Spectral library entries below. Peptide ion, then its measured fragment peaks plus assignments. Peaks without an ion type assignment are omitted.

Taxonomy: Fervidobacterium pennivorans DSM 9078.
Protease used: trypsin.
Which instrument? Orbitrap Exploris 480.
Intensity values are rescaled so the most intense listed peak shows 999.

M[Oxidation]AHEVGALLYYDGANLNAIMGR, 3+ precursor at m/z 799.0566
129.102	132	VG-CO internal
136.076	999	imm. Y
157.097	59	VG internal
175.119	62	y1
232.140	104	y2
336.119	47	YDG internal
363.181	113	y3
442.158	45	YYD internal
476.267	58	y4
547.303	60	y5
661.344	155	y6
712.307	124	b7
774.428	87	y7
825.393	263	b8
888.471	162	y8
938.475	210	b9
959.508	56	y9
1016.528	172	y10
1101.542	71	b10
1131.557	192	y11
1294.620	109	y12
Assignment confidence: 0.99

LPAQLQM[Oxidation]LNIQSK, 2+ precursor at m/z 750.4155
129.102	999	y1-H2O
130.086	141	y1-NH3
147.113	304	y1
183.149	304	a2
211.144	319	b2
234.145	473	y2
282.181	157	b3
297.156	491	PAQ internal
344.192	145	y3-H2O
345.177	186	y3-NH3
362.204	223	y3
410.239	393	b4
475.283	127	y4
523.324	103	b5
589.334	212	y5
661.876	163	y12-CH4SO 2+
685.361	110	y12-NH3 2+
693.874	343	y12 2+
718.419	199	prec-CH4SO 2+
785.455	139	y7-CH4SO
798.413	151	b7
849.446	205	y7
913.508	187	y8-CH4SO
960.480	119	y8-NH3
977.513	257	y8
1025.551	188	b9
1090.592	254	y9
1218.652	107	y10
1225.695	191	y11-CH4SO
1289.697	189	y11
Assignment confidence: 0.99

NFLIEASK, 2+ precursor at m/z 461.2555
120.081	999	imm. F
129.102	384	y1-H2O
130.085	89	y1-NH3
147.113	160	y1
199.181	102	LI-CO internal
215.139	27	IE-CO internal
216.135	35	y2-H2O
227.175	96	LI internal
233.166	113	FL-CO internal
234.122	744	a2
234.145	97	y2
243.134	49	IE internal
245.093	59	b2-NH3
261.159	46	FL internal
262.118	145	b2
287.171	29	y3-H2O
305.182	247	y3
356.221	47	LIE internal
358.174	33	b3-NH3
375.202	84	b3
416.216	206	y4-H2O
434.222	305	y4
529.299	32	y5-H2O
547.307	487	y5
642.381	33	y6-H2O
660.392	427	y6
807.460	44	y7
Assignment confidence: 0.99

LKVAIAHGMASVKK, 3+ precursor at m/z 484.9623
129.102	999	y1-H2O
130.086	107	y1-NH3
147.113	128	y1
242.187	65	b2
256.165	41	AIA internal
275.207	66	y2
284.197	34	VAI internal
429.237	76	y8 2+
452.264	439	b9-H2O 2+
464.755	62	y9 2+
532.345	26	y5
556.814	89	y11 2+
606.352	128	y12 2+
670.397	26	y13 2+
720.409	101	y7
857.469	53	y8
928.504	61	y9
1112.618	22	y11
Assignment confidence: 0.99